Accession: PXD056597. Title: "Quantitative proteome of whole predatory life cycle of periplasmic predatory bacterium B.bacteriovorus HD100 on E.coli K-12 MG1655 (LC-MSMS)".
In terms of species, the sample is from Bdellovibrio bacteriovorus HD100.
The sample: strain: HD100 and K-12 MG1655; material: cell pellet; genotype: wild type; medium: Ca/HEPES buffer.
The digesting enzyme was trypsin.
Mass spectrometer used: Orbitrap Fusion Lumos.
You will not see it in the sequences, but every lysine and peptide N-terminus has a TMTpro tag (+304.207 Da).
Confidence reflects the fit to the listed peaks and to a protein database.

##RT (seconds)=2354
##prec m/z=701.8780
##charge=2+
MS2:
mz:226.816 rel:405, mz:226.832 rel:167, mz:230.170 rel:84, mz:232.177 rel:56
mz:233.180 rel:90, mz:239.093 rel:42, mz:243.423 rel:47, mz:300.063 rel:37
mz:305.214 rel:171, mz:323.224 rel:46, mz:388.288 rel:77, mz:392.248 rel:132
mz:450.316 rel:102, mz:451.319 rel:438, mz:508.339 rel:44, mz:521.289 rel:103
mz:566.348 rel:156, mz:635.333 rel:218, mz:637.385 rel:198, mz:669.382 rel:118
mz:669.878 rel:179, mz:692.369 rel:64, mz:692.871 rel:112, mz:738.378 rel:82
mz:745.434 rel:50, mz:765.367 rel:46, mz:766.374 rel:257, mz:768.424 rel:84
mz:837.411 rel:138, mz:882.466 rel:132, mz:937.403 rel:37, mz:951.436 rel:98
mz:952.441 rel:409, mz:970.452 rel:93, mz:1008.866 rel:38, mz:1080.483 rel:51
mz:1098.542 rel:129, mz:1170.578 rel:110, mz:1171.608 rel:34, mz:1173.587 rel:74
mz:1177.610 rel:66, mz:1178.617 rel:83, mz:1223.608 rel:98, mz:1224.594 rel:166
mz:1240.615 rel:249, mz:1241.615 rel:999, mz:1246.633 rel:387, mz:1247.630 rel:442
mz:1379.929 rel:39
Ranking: {"SENMADK": "99%"}
Modifications: only the fixed ones
Mass error: -0.3 ppm
Protein's organism: Bdellovibrio bacteriovorus
Neutral mass: 1401.741 Da
Assignments:
mz,ion
451.319,y1
566.348,y2
637.385,y3
768.424,y4
882.466,y5
392.248,b1
521.289,b2
635.333,b3
766.374,b4
837.411,b5
952.441,b6
738.378,a4
692.871,precursor-H2O++
305.214,whole tag